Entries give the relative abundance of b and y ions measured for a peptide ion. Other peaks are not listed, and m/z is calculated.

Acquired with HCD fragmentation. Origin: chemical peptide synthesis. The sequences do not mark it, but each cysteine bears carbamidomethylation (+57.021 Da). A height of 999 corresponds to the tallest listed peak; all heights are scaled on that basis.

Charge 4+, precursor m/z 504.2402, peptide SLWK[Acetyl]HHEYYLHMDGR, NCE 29
175.119	30	y1
201.123	150	b2
232.140	200	y2
308.137	140	y5²⁺
347.167	90	y3
364.679	30	y6²⁺
440.865	60	y10³⁺
446.211	50	y7²⁺
478.208	210	y4
486.551	140	y11³⁺
527.742	20	y8²⁺
543.253	280	y12³⁺
562.270	30	b8²⁺
592.264	50	y9²⁺
605.279	999	y13³⁺
615.267	180	y5
642.974	60	y14³⁺
643.801	60	b9²⁺
660.793	180	y10²⁺
700.343	60	b10²⁺
728.351	50	y6
729.323	250	y11²⁺
814.375	30	y12²⁺

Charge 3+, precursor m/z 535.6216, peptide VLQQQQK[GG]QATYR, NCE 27
175.119	130	y1
213.160	569	b2
319.666	30	y5²⁺
338.182	190	y2
341.218	170	b3
439.230	529	y3
440.735	280	y6²⁺
469.277	80	b4
484.270	80	b7²⁺
504.765	130	y7²⁺
510.267	999	y4
548.299	20	b8²⁺
568.794	130	y8²⁺
597.336	100	b5
632.823	290	y9²⁺
638.326	849	y5
696.853	829	y10²⁺
725.394	130	b6
753.395	679	y11²⁺
880.464	240	y6
967.532	30	b7
1008.522	120	y7
1136.581	100	y8
1264.639	30	y9

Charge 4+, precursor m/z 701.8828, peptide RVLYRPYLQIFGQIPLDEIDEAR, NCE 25
175.119	10	y1
246.156	30	y2
375.199	30	y3
434.928	10	b10³⁺
483.950	20	b11³⁺
490.226	100	y4
502.958	30	b12³⁺
529.262	849	y9²⁺
545.644	10	b13³⁺
583.338	50	b14³⁺
585.804	40	y10²⁺
595.346	40	b9²⁺
603.310	80	y5
651.888	210	b10²⁺
653.384	20	b16³⁺
725.422	150	b11²⁺
732.352	70	y6
753.933	80	b12²⁺
817.962	999	b13²⁺
847.379	210	y7
874.504	919	b14²⁺
960.463	60	y8
979.572	10	b16²⁺
1057.516	529	y9
1101.607	20	b18²⁺